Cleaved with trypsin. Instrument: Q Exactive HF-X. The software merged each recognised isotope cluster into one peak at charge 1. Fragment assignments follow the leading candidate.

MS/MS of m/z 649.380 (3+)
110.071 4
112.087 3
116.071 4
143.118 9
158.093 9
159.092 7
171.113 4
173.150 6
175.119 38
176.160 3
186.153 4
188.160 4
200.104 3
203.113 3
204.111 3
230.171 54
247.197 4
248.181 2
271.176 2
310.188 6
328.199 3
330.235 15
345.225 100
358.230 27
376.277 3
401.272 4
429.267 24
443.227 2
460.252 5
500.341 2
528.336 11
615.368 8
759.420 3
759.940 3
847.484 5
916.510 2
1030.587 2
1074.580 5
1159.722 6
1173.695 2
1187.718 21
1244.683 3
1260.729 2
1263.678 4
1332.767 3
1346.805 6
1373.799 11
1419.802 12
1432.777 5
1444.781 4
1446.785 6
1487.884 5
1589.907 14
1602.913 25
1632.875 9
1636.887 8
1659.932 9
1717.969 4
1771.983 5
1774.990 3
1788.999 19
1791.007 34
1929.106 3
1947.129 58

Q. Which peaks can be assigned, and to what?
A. 175.12 = y1 | 345.23 = y3 | 460.25 = y4 | 759.42 = y6 | 1173.70 = y8 | 1260.73 = y9 | 358.23 = b1 | 429.27 = b2 | 528.34 = b3 | 615.37 = b4 | 1187.72 = b8 | 1373.80 = b9 | 158.09 = y1-NH3 | 271.18 = y2-NH3 | 328.20 = y3-NH3 | 443.23 = y4-NH3 | 330.24 = a1 | 401.27 = a2 | 500.34 = a3 | 1159.72 = a8 | 143.12 = int(AV-CO) | 171.11 = int(AV) | 112.09 = immonium R-NH3 | 159.09 = immonium W | 230.17 = intact tag

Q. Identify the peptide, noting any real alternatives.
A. [TMT6plex]-QAVSASGK[TMT6plex]WLDGIR
Est. probability: 0.99
Could also be: none

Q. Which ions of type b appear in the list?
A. b1, b2, b3, b4, b8 and b9.

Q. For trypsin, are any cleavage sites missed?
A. 1, namely after K8.

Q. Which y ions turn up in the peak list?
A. y1, y3, y4, y6, y8 and y9.

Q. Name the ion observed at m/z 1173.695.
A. The signal at m/z 1173.695 corresponds to y8, namely the last 8 residues (GKWLDGIR), charge 1+.